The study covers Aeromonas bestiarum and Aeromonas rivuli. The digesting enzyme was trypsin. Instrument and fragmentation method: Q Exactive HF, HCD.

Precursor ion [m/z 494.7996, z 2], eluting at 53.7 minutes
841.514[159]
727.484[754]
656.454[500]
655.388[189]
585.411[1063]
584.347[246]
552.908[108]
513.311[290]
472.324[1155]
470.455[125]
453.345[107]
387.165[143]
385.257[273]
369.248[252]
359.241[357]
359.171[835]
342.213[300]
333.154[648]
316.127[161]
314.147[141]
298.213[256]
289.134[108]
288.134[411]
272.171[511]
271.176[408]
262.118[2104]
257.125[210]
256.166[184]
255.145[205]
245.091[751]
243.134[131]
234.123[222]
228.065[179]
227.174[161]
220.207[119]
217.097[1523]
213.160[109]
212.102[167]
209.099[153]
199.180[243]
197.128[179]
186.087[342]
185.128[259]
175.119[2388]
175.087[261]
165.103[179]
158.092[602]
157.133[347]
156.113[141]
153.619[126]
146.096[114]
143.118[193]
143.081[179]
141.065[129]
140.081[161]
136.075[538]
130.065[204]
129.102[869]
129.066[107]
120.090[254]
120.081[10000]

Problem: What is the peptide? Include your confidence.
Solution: FNAAILALR
Posterior probability: 0.99

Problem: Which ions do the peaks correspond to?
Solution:
120.081,immonium F
143.081,internal AA
157.133,internal AI-28
158.092,y1-17
175.119,y1
185.128,internal AI
186.087,internal NA
199.180,internal IL-28
227.174,internal IL
234.123,a2
245.091,b2-17
256.166,internal AAI
257.125,internal NAA
262.118,b2
271.176,y2-17
298.213,internal AIL
316.127,b3-17
333.154,b3
342.213,y3-17
359.241,y3
369.248,internal AAIL
387.165,b4-17
472.324,y4
585.411,y5
656.454,y6
727.484,y7
841.514,y8

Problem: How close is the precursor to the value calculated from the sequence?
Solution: Since the calculated m/z is 494.8006, the error works out to -1.9 ppm.